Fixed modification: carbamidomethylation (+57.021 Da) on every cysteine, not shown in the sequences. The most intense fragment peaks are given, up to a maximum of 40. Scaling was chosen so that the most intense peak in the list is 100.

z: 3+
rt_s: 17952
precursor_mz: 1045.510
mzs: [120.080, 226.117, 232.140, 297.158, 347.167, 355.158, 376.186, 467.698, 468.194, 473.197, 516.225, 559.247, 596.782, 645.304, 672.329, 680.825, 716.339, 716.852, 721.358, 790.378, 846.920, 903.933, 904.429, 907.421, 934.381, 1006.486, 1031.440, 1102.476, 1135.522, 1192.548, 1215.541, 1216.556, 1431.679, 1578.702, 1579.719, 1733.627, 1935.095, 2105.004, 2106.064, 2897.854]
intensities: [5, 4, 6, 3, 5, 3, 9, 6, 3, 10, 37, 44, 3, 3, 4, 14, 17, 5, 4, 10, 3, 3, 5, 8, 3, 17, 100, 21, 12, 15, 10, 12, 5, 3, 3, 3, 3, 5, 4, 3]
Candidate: DNLHQIDAVEGPAAFLDILAPPYDPDDGR
Confidence: confident
Modifications: none | Elemental formula: C139H208N36O47 | Monoisotopic mass: 3133.4993 Da | Share of listed intensity explained: 85% | Source protein: 2-aminoethanethiol dioxygenase (ADO, Q96SZ5) | Residues: 190-218 | Observed mass: 3133.508 Da | Residues whose order the peaks leave open: D1-I6, D7-A8, F15-D17, P22-D24, P25-D26, G28-R29
Assignments: immonium F (120.08), int. GPA (226.12), y2 (232.14), y3 (347.17), int. EGPA (355.16), int. FLD (376.19), y8(2+) (467.70), int. PPYD (473.20), y9(2+) (516.23), y5 (559.25), b11(2+) (596.78), b12(2+) (645.30), b13(2+) (680.83), b14(2+) (716.34), b6 (721.36), b17(2+) (903.93), b17(2+) iso1 (904.43), b8 (907.42), y8 (934.38), b9 (1006.49), y9 (1031.44), y10 (1102.48), b10 (1135.52), b11 (1192.55), y11 (1215.54), b14 (1431.68)

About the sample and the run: This one is from Homo sapiens. Recorded for this sample: fraction: 09. Digested with trypsin. Fragment ions were generated by HCD.